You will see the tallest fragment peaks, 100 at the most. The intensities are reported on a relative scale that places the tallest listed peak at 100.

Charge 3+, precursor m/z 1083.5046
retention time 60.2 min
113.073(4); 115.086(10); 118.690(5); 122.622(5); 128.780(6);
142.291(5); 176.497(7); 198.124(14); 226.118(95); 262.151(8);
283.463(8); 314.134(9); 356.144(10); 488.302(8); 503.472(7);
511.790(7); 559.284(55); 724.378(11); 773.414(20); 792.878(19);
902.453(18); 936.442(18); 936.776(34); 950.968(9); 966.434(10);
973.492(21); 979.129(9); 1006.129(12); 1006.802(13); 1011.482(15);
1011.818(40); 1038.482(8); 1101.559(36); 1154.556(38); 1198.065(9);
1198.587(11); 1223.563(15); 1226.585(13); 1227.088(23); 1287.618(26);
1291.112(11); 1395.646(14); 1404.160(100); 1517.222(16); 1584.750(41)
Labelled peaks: y2 262.151; y5 559.284; y7 773.414; y8 902.453; y9 973.492; y11 1101.559; y13 1287.618; y16 1584.750; y16^2+ 792.878; y25^2+ 1154.556; y26^2+ 1198.065; y27^2+ 1226.585; y28^2+ 1291.112; y30^2+ 1404.160; y31^3+ 979.129; y32^3+ 1011.482; b3 314.134; y30-NH3^2+ 1395.646; int(PQ-CO) 198.124; int(PQ) 226.118; int(PEE) 356.144; y32^3+ M+1 1011.818; y27^2+ M+1 1227.088
Hits:
1. SEPQPEEGSPAGGQKGGAPAEGEGAAETLPEASR (prob. 90%)
PTMs: none
Molecular formula: C133H210N40O55
Calculated mass: 3247.4865 Da
Precursor error: +1.7 ppm
Bond coverage: 15 of 33
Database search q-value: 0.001
Source protein: DNA (cytosine-5)-methyltransferase 3A (DNMT3A, Q9Y6K1)
Position in protein: 97-130
Residues the ladder does not order: S1-E2, P5-E6, P10-A18, P19-E21, G22-E23, G24-A25, T28-L29, P30-A32, S33-R34

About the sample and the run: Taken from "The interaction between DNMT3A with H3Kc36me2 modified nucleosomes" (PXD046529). The sample was sourced from Homo sapiens. Recorded for this sample: material: recombinant DNMT3A1 (1-427) in complex with H3Kc36me2 nucleosomes; treatment: EDC/sulfo-NHS cross-linking; extract: gel bands above DNMT3A1 1-427, tryptic digest. The protease used was trypsin. The mass spectrometer was Orbitrap Fusion Lumos.